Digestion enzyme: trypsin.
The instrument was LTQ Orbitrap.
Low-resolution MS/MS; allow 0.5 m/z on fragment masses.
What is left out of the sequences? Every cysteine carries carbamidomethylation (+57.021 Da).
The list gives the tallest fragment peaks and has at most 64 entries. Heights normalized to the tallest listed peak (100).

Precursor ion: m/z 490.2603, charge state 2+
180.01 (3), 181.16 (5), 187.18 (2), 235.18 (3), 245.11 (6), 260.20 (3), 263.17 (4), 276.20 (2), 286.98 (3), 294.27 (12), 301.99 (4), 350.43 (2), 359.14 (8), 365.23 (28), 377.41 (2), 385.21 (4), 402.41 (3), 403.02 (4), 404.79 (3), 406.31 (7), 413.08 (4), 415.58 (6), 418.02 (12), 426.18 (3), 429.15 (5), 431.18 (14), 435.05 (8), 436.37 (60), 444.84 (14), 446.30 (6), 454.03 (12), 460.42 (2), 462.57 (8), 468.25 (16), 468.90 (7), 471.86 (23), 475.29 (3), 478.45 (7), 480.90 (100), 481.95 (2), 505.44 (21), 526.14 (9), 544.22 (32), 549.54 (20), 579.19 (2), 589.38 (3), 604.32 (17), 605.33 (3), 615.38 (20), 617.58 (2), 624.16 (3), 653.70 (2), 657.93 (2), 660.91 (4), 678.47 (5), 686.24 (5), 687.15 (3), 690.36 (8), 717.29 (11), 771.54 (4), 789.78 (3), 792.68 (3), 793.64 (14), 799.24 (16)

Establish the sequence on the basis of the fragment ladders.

The precursor ion (m/z 490.2603, charge 2+) has a neutral mass of 978.506 Da.

y ions, from the C-terminus, starting at water plus a proton (19.018):
y 181.16: +162.14 = residues not identified by this step
y 294.27: +113.11 = L/I
y 365.23: +70.96 = A
y 436.37: +71.14 = A
y 549.54: +113.17 = L/I
y 678.47: +128.93 = E
y 793.64: +115.17 = D
Remainder from the last y ion to MH+: 185.87 = possibly W, or A + D, or E + G, or S + V

b-ion ladder, read starting at the N-terminus, from a single proton (1.007):
b 187.18: +186.17 = possibly W, or A + D, or E + G, or S + V
b 301.99: +114.81 = D
b 431.18: +129.19 = E
b 544.22: +113.04 = L/I
b 615.38: +71.16 = A
b 686.24: +70.86 = A
b 799.24: +113.00 = L/I
The gap from the last b ion to the whole peptide (MH+, less water) is 162.26, which corresponds to residues not identified by this step

Putting the steps together: {186.17}DELAAL{162.14}. This is not a full sequence. Read L as L or I.

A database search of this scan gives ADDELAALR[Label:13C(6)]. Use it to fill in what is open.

AD weighs 186.064, for the gap of 186.17.
R[Label:13C(6)] weighs 162.121, for the gap of 162.14.
Peptide mass: 978.508 Da (calculated).

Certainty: 99%
Fragment matches: y1 181.16 | b2 187.18 | y2 294.27 | b3 301.99 | y3 365.23 | b4-18 413.08 | b4 431.18 | y4 436.37 | precursor-18^2 480.90 | b5-18 526.14 | b5 544.22 | y5 549.54 | b6 615.38 | y6 678.47 | b7 686.24 | y7 793.64 | b8 799.24